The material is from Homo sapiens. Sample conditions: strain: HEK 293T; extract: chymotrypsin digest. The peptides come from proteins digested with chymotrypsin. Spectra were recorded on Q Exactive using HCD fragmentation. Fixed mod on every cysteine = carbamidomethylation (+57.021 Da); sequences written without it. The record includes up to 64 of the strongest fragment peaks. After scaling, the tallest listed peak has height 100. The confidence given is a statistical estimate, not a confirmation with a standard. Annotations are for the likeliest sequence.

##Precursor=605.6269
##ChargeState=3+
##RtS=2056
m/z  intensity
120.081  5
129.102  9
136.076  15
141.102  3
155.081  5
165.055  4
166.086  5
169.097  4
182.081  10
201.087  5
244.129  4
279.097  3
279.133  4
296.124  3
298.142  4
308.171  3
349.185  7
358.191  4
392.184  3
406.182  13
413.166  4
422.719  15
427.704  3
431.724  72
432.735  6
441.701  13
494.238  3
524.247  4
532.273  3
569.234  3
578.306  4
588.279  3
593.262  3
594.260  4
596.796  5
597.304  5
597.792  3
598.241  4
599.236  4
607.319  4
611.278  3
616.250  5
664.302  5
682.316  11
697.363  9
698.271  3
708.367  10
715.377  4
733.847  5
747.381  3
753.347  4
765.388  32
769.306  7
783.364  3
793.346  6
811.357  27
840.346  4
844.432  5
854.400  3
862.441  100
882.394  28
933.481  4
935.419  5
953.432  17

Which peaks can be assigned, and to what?
immonium F: 120.081
int. AP-CO: 141.102
int. PG: 155.081
y1: 166.086
int. AP: 169.097
int. AE: 201.087
b3: 308.171
b8 2+: 406.182
y8-H2O 2+: 422.719
y8 2+: 431.724
b9 2+: 441.701
y4: 494.238
b5: 524.247
b6-H2O: 593.262
y5: 607.319
b6: 611.278
b7-H2O: 664.302
b7: 682.316
y6: 708.367
y7-H2O: 747.381
y7: 765.388
a8: 783.364
b8-H2O: 793.346
b8: 811.357
y8-H2O: 844.432
a9: 854.400
y8: 862.441
b9: 882.394
y9: 933.481
b10-H2O: 935.419
b10: 953.432

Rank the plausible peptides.
IGHTDSAEAAPGTIRGDF 99%

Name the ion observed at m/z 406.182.
For m/z 406.182, the assignment is b8 2+: the first 8 residues (IGHTDSAE), charge 2+.

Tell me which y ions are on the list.
y1, y4, y5, y6, y7, y8 and y9.

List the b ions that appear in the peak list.
b3, b5, b6, b7, b8, b9 and b10.